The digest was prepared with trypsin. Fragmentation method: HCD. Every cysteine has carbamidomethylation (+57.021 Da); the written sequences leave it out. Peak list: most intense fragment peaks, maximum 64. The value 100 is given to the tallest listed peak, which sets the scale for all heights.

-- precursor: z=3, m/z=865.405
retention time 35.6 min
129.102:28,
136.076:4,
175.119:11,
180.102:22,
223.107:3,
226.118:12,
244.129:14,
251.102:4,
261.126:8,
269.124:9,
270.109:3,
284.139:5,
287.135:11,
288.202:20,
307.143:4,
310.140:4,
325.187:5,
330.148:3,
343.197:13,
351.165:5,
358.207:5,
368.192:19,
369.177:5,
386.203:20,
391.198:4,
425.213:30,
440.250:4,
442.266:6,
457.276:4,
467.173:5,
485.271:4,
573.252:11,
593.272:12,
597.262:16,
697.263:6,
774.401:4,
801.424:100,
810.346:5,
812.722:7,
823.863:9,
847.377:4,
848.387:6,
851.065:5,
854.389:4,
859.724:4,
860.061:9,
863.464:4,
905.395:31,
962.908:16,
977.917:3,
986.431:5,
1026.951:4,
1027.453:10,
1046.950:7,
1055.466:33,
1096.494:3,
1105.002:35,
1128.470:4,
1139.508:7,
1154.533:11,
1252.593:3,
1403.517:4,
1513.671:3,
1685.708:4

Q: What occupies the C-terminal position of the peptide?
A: Arginine, i.e. R.

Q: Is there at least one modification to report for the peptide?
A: Yes, it is modified: carbamylation on the N-terminus.

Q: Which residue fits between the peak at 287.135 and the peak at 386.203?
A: A gap of 99.068 fits valine (V), residue mass 99.068.

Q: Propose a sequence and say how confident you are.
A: [Carbamyl]-DKVVGKDYLLCDYNRDGDSYR [0.99]

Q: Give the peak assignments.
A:
1105.002  y18²⁺
1055.466  y17²⁺
905.395  y14²⁺
425.213  y3
386.203  b3
368.192  b3-H2O
962.908  y15²⁺
597.262  y5
244.129  int. KD
287.135  b2
573.252  y9²⁺
1154.533  y19²⁺
175.119  y1
1027.453  y16²⁺ iso1
823.863  y13²⁺
269.124  b2-H2O
860.061  prec-NH3³⁺ iso1
812.722  y20³⁺
1046.950  y17-NH3²⁺
358.207  a3
369.177  b3-NH3
1026.951  y16²⁺
251.102  int. SY
1128.470  y9-NH3
859.724  prec-NH3³⁺
136.076  Y immonium
485.271  b4
1403.517  y11-NH3
457.276  a4
1096.494  y18-NH3²⁺
223.107  int. SY-CO
270.109  b2-NH3